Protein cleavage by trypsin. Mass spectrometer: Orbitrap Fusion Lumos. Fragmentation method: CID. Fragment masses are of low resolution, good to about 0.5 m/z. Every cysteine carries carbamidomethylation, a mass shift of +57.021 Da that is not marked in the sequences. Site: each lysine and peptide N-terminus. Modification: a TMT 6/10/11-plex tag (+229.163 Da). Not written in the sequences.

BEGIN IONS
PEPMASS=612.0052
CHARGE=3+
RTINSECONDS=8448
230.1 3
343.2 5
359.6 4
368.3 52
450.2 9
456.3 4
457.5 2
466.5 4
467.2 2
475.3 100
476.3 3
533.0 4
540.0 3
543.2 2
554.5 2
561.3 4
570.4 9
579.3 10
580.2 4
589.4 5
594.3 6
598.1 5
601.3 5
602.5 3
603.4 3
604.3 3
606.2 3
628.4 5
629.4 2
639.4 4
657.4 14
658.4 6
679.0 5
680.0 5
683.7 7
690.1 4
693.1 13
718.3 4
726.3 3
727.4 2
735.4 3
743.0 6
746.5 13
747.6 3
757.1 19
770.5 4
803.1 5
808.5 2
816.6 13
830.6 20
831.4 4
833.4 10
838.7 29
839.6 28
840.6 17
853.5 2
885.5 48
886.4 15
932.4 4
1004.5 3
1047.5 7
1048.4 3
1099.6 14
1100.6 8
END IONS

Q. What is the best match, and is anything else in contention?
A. LLNSIDVDREQFR
Probability correct: 0.99

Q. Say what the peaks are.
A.
343.2: b1
368.3: y5++
450.2: y3
456.3: b2
475.3: y7++
561.3: y4-H2O
570.4: b3
579.3: y4
580.2: y4 iso1
589.4: y9++
628.4: b9++
639.4: b4-H2O
657.4: b4
658.4: b4 iso1
693.1: b10++
718.3: y5-NH3
735.4: y5
746.5: y12++
757.1: b11++
770.5: b5
830.6: b12++
833.4: y6-NH3
885.5: b6
886.4: b6 iso1
1047.5: y8-NH3
1048.4: y8-NH3 iso1
1099.6: b8
1100.6: b8 iso1

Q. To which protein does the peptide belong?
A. Myosin, heavy polypeptide 13, skeletal muscle (Myh13, B1AR69), residues 749 to 761.

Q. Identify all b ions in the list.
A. b1, b2, b3, b4, b5, b6, b8, b9, b10, b11 and b12.